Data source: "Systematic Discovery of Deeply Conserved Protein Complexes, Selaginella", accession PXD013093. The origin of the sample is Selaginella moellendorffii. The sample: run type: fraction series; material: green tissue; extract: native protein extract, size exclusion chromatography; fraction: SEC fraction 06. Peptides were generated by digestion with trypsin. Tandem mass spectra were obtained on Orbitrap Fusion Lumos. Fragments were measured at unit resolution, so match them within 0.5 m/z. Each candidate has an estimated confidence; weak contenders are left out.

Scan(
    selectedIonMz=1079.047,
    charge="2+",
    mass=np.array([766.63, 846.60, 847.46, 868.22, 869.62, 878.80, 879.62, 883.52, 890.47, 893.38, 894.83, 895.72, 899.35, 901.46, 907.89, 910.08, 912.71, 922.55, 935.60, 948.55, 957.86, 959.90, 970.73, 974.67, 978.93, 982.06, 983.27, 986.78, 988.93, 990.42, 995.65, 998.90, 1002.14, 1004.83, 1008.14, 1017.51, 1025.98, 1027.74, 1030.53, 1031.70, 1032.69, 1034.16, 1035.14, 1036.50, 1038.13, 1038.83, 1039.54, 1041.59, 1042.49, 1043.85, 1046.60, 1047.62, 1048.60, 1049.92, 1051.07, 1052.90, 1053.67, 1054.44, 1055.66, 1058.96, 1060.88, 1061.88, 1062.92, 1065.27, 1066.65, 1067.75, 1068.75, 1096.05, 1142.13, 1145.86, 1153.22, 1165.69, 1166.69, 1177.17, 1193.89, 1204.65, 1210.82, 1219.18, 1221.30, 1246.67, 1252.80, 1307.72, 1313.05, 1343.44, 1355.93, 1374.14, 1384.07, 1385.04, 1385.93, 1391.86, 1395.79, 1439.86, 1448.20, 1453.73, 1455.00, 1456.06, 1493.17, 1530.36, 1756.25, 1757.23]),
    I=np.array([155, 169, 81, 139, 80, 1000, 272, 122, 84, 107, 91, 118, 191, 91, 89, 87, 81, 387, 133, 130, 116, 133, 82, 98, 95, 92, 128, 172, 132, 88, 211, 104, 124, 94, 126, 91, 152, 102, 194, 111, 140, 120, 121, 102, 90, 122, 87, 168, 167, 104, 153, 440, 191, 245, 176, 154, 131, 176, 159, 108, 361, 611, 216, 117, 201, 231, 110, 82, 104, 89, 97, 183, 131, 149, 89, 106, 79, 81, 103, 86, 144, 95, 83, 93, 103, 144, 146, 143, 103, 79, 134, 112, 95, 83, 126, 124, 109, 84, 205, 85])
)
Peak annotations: 766.63 (y6) | 995.65 (y9 +TGA) | 1066.65 (y10 +A) | 1165.69 (y11 +V) | 1455.00 (y14 +AAM[+15.9949]) | 878.80 (y17^2+ +PGM[+15.9949]) | 1391.86 (b16) | 1166.69 (y11 iso1) | 1456.06 (y14 iso1)
Proposed sequence: AATASPGM[+15.9949]AAM[+15.9949]VATGAAFLFLR (confident)
Mods: oxidation on M8 and oxidation on M11
Calculated mass: 2156.0758 Da
Species: Selaginella moellendorffii
Precursor neutral mass: 2156.079 Da